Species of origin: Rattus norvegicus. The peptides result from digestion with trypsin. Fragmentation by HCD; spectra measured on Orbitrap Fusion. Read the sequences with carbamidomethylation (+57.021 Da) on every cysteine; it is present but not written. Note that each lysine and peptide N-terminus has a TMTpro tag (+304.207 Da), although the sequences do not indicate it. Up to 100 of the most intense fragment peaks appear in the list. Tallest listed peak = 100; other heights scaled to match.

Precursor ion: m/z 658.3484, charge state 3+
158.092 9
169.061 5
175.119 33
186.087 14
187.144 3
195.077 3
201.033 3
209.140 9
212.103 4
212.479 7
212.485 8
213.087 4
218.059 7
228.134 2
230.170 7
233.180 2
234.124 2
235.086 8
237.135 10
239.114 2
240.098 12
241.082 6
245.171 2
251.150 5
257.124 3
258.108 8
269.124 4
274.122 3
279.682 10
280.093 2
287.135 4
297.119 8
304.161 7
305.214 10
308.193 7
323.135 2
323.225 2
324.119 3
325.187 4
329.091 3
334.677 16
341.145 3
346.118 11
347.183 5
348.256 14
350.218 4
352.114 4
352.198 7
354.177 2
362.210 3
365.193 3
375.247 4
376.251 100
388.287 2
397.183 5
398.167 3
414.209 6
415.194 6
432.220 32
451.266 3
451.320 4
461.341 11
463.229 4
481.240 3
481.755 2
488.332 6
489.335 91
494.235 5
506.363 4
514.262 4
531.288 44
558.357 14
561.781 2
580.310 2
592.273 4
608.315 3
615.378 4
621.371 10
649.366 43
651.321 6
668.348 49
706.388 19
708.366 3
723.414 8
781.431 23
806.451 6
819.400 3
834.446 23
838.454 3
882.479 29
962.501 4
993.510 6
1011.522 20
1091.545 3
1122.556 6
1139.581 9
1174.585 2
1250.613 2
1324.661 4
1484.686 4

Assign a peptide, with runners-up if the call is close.
- AICGQQETLHVQER: high, 90%

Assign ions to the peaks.
| m/z | ion |
|---|---|
| 158.09 | y1-NH3+ |
| 175.12 | y1+ |
| 186.09 | int(GQ) |
| 209.14 | int(HV-CO) |
| 218.06 | int(CG) |
| 228.13 | int(VQ) |
| 237.14 | int(HV) |
| 240.10 | int(QE-H2O) |
| 251.15 | int(LH) |
| 257.12 | int(QQ) |
| 258.11 | int(QE) |
| 274.12 | int(IC) |
| 287.14 | y2-NH3+ |
| 304.16 | y2+ |
| 305.21 | intact tag |
| 334.68 | y5++ |
| 346.12 | int(CGQ) |
| 348.26 | a1+ |
| 350.22 | int(LHV) |
| 352.20 | int(TLH) |
| 365.19 | int(HVQ) |
| 376.25 | b1+ |
| 414.21 | y3-H2O+ |
| 415.19 | y3-NH3+ |
| 432.22 | y3+ |
| 451.27 | int(TLHV) |
| 461.34 | a2+ |
| 481.24 | int(ETLH) |
| 489.34 | b2+ |
| 494.24 | int(HVQE) |
| 514.26 | y4-NH3+ |
| 531.29 | y4+ |
| 561.78 | y9-NH3++ |
| 621.37 | a3+ |
| 649.37 | b3+ |
| 651.32 | y5-NH3+ |
| 668.35 | y5+ |
| 706.39 | b4+ |
| 781.43 | y6+ |
| 806.45 | a5+ |
| 834.45 | b5+ |
| 882.48 | y7+ |
| 962.50 | b6+ |
| 993.51 | y8-H2O+ |
| 1011.52 | y8+ |
| 1091.55 | b7+ |
| 1122.56 | y9-NH3+ |
| 1139.58 | y9+ |
| 1174.59 | b8-H2O+ |
| 1250.61 | y10-NH3+ |
| 1324.66 | y11+ |
| 1484.69 | y12+ |

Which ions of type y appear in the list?
y1, y2, y3, y4, y5, y6, y7, y8, y9, y11 and y12.

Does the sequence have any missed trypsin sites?
None were missed.

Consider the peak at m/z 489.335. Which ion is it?
m/z 489.335: b2+, the first 2 residues (AI), charge 1+.